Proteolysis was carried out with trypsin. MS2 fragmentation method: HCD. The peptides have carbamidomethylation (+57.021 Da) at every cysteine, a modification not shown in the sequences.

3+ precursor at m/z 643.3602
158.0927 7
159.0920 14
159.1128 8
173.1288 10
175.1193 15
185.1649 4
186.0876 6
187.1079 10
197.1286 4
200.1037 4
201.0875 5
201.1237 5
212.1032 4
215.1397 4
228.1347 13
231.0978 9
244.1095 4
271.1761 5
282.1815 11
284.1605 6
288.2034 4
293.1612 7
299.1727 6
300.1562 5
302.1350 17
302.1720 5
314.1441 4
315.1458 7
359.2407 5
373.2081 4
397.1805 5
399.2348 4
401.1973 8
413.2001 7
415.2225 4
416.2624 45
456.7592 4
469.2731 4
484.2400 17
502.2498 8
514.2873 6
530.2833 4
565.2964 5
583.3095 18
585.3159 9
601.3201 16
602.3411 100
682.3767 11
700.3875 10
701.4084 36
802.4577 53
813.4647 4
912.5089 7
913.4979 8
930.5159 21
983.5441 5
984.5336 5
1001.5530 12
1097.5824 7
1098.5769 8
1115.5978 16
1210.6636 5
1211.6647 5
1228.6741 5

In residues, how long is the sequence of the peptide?
Number of residues: 18.

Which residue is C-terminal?
That is arginine (R).

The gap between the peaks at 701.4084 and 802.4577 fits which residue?
For a gap of 101.0493, the match is threonine (T), with residue mass 101.0477.

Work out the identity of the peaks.
175.1193: y1 +R | 288.2034: y2 +L | 359.2407: y3 +A | 416.2624: y4 +G | 602.3411: y5 +W | 701.4084: y6 +V | 802.4577: y7 +T | 930.5159: y8 +Q | 1001.5530: y9 +A | 1115.5978: y10 +N | 1228.6741: y11 +I | 187.1079: b2 +VS | 530.2833: b5 +LTE | 601.3201: b6 +A | 700.3875: b7 +V | 813.4647: b8 +I | 158.0927: y1-NH3 | 271.1761: y2-NH3 | 399.2348: y4-NH3 | 585.3159: y5-NH3 | 293.1612: y5-NH3++ | 912.5089: y8-H2O | 913.4979: y8-NH3 | 456.7592: y8-H2O++ | 983.5441: y9-H2O | 984.5336: y9-NH3 | 1097.5824: y10-H2O | 1098.5769: y10-NH3 | 1210.6636: y11-H2O | 1211.6647: y11-NH3 | 282.1815: b3-H2O | 583.3095: b6-H2O | 682.3767: b7-H2O | 159.1128: a2 | 173.1288: int(SL-CO) | 186.0876: int(NA) | 197.1286: int(LT-H2O) | 200.1037: int(AQ) | 201.0875: int(EA) | 201.1237: int(SL) | 215.1397: int(LT) | 228.1347: int(IN) | 231.0978: int(TE) | 244.1095: int(WG) | 284.1605: int(SLT-H2O) | 299.1727: int(INA) | 300.1562: int(EAV) | 302.1350: int(TEA) | 302.1720: int(SLT) | 314.1441: int(NAQ) | 315.1458: int(WGA) | 415.2225: int(LTEA) | 159.0920: immonium W

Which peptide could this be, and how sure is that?
1. VSLTEAVINAQTVWGALR	0.99

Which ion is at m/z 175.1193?
At m/z 175.1193: y1, corresponding to the last residue (R), charge 1+.

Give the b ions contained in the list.
b2, b5, b6, b7 and b8.

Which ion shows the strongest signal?
mz=602.3411; ion=y5; description=the last 5 residues (WGALR), charge 1+